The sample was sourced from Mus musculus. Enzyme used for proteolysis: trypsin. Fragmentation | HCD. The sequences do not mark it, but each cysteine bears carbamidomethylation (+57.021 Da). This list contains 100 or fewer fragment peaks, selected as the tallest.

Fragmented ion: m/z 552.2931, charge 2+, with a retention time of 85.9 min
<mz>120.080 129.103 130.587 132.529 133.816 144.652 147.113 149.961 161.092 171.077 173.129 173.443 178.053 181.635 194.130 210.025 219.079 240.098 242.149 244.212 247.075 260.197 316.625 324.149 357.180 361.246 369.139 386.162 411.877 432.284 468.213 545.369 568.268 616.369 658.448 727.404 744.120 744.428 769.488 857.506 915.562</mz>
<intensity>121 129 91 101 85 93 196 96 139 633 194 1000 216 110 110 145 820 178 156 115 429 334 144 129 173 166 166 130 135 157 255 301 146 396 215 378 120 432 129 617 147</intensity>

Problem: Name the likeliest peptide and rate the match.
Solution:
1. DMLQEQVLK [99%]

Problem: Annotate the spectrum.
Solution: y1-H2O+ (129.103), y1+ (147.113), a2+ (219.079), b2+ (247.075), y2+ (260.197), int EQV (357.180), y5+ (616.369), y6-NH3+ (727.404), y6+ (744.428), y7+ (857.506)
Probably co-isolated: STEQILATLK (2+), giving y3+ (361.246), y4+ (432.284), y5+ (545.369), y6+ (658.448)